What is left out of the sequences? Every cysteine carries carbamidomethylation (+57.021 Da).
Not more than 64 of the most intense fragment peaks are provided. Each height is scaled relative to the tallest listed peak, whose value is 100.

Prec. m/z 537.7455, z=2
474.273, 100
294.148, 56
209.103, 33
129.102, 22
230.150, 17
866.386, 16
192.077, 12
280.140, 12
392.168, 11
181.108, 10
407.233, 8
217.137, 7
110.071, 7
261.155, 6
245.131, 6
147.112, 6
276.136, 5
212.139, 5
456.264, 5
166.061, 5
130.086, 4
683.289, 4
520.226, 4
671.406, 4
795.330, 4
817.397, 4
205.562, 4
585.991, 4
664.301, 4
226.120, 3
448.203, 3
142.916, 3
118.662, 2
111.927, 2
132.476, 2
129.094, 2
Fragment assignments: 147.112 -> y1, 261.155 -> y2, 664.301 -> y6, 866.386 -> y8, 209.103 -> b2, 280.140 -> b3, 683.289 -> b7, 129.102 -> y1-18, 130.086 -> y1-17, 181.108 -> a2, 110.071 -> immonium H
Match: AHAMSANMNK
Probability correct: 0.99
Mods: none | Chemical formula: C42H71N15O14S2 | Explained intensity: 31% | Precursor neutral mass: 1073.476 Da | Residues the ladder does not order: A1-H2, S5-N7

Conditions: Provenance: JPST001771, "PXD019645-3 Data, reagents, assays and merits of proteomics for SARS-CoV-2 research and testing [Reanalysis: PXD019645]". Conditions of this sample: material: cells. Proteolysis was carried out with trypsin. The instrument used was Orbitrap Fusion Lumos.